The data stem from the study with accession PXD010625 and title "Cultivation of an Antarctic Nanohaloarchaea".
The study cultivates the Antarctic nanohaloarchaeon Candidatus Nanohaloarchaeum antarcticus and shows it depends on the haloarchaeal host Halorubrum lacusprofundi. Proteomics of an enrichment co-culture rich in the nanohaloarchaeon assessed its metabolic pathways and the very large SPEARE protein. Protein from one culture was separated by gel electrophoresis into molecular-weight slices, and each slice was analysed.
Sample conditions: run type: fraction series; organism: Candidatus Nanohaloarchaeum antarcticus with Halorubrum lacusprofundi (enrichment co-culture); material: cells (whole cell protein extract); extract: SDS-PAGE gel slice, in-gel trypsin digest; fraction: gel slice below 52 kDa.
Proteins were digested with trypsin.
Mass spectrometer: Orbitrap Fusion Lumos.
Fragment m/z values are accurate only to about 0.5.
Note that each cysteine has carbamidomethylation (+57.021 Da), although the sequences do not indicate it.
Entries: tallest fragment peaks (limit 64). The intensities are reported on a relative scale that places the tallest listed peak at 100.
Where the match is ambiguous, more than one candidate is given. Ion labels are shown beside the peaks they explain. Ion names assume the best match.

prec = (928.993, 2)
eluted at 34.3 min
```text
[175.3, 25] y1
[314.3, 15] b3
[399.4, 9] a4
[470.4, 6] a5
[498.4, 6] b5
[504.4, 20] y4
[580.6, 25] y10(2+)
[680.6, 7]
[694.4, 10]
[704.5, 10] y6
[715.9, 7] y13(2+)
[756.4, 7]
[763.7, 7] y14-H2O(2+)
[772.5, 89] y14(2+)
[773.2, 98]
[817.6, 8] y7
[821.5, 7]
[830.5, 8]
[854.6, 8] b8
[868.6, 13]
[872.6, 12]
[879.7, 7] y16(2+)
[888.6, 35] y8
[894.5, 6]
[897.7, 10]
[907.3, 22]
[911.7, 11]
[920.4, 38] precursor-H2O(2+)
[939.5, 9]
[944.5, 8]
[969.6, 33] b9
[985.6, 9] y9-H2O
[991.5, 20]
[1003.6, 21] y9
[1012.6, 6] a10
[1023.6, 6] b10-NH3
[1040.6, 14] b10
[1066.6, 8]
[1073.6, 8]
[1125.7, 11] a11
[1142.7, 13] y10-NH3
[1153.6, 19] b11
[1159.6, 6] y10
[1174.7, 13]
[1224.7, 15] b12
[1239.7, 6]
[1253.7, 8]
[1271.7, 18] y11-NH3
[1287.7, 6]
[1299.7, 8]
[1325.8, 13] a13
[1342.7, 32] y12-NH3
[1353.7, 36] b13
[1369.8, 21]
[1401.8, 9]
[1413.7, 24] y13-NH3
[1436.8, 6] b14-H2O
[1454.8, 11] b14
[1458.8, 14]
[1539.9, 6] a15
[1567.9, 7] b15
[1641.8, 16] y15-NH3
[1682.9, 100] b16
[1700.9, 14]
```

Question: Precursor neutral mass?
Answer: Result 1855.971 Da; calc: (m/z − 1.00728) × 2.

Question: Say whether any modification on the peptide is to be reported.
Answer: No, none.

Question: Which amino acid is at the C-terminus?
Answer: R, arginine.

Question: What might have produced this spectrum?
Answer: {"VVDLAAERDALAETIDR": "very high, 99%"}

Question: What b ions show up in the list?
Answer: b3, b5, b8, b9, b10, b11, b12, b13, b14, b15 and b16.

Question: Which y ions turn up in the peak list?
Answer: y1, y4, y6, y7, y8, y9, y10, y13, y14 and y16.

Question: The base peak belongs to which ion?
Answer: m/z 1682.9 represents b16, namely the first 16 residues (VVDLAAERDALAETID), charge 1+.